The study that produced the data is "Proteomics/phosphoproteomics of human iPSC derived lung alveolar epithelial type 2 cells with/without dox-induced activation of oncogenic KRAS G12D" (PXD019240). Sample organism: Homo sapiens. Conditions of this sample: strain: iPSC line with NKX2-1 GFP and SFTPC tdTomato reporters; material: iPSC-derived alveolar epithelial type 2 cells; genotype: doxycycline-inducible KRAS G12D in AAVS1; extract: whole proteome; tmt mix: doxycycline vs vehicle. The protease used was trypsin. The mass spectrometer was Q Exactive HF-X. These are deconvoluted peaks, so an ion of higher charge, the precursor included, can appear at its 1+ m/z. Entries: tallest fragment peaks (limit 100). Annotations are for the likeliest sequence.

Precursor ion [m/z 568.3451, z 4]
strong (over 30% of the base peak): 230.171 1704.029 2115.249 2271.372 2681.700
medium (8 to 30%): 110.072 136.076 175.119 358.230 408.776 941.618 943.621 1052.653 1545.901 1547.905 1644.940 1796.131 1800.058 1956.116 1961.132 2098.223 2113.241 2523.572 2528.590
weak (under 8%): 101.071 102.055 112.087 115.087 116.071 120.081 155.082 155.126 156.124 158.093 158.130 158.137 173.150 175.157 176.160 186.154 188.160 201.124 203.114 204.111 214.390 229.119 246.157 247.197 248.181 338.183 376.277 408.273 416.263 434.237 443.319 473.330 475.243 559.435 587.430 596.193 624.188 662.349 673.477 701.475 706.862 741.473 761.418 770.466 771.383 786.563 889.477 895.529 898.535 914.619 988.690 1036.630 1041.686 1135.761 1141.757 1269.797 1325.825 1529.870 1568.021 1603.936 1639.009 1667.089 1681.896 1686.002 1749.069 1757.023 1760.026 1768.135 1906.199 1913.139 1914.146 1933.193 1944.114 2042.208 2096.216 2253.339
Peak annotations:
tag ion: 230.17
y1: 175.12
b1: 358.23
b10: 1796.13
immonium H: 110.07
y11: 1800.06
immonium Y: 136.08
b11: 1933.19
y3: 475.24
y1-NH3: 158.09
a10: 1768.14
b8: 1568.02
y12 iso1: 1914.15
immonium R-NH3: 112.09
immonium Q: 101.07
immonium E: 102.06
b9: 1667.09
y9: 1603.94
a2: 443.32
y2: 338.18
y12: 1913.14
Sequences that fit: {"[TMT6plex]-QLPVGK[TMT6plex]K[TMT6plex]EVEHYR": 0.99}
Theoretical neutral mass: 2269.3515 Da | Mass error: -0.1 ppm | Cleavages seen: 8 of 12 | Protein match: pre-rRNA 2'-O-ribose RNA methyltransferase FTSJ3 (FTSJ3, Q8IY81) | Species: Homo sapiens | Neutral mass: 2269.351 Da